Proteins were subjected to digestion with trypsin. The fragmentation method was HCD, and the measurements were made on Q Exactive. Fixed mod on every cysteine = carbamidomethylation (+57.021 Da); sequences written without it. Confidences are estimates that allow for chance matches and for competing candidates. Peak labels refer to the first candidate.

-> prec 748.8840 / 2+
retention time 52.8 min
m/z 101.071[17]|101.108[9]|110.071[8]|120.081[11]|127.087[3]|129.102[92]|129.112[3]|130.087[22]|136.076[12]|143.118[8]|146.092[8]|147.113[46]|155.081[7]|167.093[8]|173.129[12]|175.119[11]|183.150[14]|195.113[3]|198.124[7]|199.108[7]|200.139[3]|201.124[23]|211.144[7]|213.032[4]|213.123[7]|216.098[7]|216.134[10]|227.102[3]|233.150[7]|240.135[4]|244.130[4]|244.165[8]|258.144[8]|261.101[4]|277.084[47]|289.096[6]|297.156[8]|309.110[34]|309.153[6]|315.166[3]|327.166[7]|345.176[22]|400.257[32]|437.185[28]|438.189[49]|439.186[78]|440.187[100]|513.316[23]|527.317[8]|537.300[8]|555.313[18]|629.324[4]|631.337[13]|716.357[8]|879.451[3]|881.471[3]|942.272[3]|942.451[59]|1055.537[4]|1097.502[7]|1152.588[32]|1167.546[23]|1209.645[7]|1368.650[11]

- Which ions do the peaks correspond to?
  y1-H2O 129.102, y9 942.451, y1 147.113, y4 400.257, y11 1152.588, y1-NH3 130.087, b3 345.176, b5 555.313, b2 216.134, a1 101.108, a5 527.317, b5-H2O 537.300, y7 716.357, b3-H2O 327.166, b10 1097.502, b2-H2O 198.124, b2-NH3 199.108, y6 629.324, y10 1055.537

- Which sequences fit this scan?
  KSEPIPESNDGPVK (confidence 99%)

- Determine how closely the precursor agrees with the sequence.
  The calculated value is m/z 748.8832, and the resulting error is +1.1 ppm.

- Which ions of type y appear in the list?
  y1, y4, y6, y7, y9, y10 and y11.